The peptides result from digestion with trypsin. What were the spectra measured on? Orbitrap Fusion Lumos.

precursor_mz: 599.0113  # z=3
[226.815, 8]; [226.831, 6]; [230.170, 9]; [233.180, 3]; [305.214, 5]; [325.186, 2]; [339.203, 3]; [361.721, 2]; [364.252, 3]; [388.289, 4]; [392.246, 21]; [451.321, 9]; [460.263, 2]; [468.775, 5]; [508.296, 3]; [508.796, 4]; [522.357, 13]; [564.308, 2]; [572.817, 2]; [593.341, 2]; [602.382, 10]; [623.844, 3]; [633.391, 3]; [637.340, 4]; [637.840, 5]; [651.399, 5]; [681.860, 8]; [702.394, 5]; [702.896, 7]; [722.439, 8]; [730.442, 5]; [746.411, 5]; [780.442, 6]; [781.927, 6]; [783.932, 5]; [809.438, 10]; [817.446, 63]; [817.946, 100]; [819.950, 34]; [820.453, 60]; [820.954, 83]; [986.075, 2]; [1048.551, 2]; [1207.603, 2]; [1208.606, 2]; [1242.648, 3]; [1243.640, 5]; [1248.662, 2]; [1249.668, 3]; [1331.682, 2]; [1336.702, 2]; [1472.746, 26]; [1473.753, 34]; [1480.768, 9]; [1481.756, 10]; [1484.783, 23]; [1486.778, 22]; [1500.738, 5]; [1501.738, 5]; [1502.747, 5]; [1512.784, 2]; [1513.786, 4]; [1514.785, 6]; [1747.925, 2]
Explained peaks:
m/z 451.321: y1
m/z 522.357: y2
m/z 651.399: y3
m/z 780.442: y4
m/z 468.775: y5++
m/z 702.394: y9++
m/z 392.246: b1
m/z 602.382: b3
m/z 730.442: b4
m/z 508.296: b6++
m/z 572.817: b7++
m/z 637.340: b8++
m/z 633.391: y3-H2O
m/z 460.263: y5-NH3++
m/z 1048.551: y6-NH3
m/z 564.308: b7-NH3++
m/z 364.252: a1
m/z 593.341: parent-NH3+++
m/z 305.214: cleaved tag
m/z 508.796: b6++ iso1
m/z 637.840: b8++ iso1
m/z 702.896: y9++ iso1
Proposed peptides:
* (tmtpro)-SPLQEREEAK(tmtpro) - 90%
Mass error: -0.7 ppm; Explained intensity: 17%; Bonds covered: 8 of 9; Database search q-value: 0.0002